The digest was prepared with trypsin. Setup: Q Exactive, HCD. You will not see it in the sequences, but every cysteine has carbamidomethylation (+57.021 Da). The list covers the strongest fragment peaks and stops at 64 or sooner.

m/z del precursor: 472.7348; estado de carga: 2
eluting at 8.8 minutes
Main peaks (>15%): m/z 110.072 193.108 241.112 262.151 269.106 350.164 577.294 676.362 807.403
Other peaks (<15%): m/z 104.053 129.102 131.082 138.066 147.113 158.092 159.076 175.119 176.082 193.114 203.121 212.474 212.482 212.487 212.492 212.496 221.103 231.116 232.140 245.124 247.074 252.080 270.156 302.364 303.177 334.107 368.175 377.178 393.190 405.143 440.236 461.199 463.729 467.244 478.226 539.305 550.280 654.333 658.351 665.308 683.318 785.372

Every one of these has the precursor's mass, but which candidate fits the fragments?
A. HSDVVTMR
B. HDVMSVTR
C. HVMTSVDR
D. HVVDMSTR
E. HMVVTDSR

E = HMVVTDSR. In terms of matched b and y ions, the counts are 3 for A, 2 for B, 4 for C, 2 for D and 11 for E.

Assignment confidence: 0.99
Identified fragments: [(262.151, "y2"), (110.072, "Imm-H"), (676.362, "y6"), (269.106, "b2"), (807.403, "y7"), (577.294, "y5"), (350.164, "b3-H2O"), (241.112, "a2"), (368.175, "b3"), (683.318, "b6"), (175.119, "y1"), (478.226, "y4"), (467.244, "b4"), (245.124, "y2-NH3"), (104.053, "Imm-M"), (158.092, "y1-NH3"), (203.121, "int(MV-CO)"), (231.116, "int(MV)"), (461.199, "y4-NH3"), (665.308, "b6-H2O"), (377.178, "y3"), (550.280, "b5-H2O"), (658.351, "y6-H2O"), (463.729, "precursor-H2O 2+")]